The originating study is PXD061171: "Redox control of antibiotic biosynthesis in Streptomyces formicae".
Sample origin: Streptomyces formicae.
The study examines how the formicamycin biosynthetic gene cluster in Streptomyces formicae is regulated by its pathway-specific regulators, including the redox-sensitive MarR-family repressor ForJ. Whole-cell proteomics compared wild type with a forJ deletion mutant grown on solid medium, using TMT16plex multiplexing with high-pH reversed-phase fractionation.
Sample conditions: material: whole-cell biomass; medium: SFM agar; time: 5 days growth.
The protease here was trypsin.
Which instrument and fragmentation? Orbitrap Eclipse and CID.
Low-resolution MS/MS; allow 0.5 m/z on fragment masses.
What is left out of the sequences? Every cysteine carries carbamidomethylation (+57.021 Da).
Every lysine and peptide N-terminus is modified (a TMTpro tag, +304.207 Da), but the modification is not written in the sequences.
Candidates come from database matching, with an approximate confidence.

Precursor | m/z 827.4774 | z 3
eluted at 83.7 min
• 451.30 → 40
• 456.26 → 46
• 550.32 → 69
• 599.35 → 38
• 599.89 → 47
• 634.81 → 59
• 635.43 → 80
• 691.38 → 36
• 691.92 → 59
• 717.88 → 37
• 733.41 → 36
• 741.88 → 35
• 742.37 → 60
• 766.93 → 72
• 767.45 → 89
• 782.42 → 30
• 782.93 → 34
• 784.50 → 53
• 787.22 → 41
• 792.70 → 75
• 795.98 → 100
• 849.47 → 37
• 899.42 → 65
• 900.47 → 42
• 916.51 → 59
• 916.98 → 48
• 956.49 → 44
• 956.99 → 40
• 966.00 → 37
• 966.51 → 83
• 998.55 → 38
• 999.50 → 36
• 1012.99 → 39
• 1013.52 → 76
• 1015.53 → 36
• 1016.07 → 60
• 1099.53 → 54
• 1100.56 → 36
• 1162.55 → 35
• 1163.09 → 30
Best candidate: RPLVAEVQALTVDSQIPSPR, 90%
PTMs: only the fixed ones; Chemical formula: C103[13C]7H187N29[15N]2O33; Precursor mass error: +0.8 ppm; Bonds covered: 7 of 19; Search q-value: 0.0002; Protein: DNA repair protein RadA (radA, A0A291QD67); Location: 308-327
Peak annotations:
456.26,y4
550.32,y10++
599.35,b8++
691.92,b10++
741.88,b11++
784.50,y7
849.47,b13++
899.42,y8
900.47,y8 isotope
956.49,b15++
998.55,y9
1013.52,b16++
1099.53,y10
1100.56,y10 isotope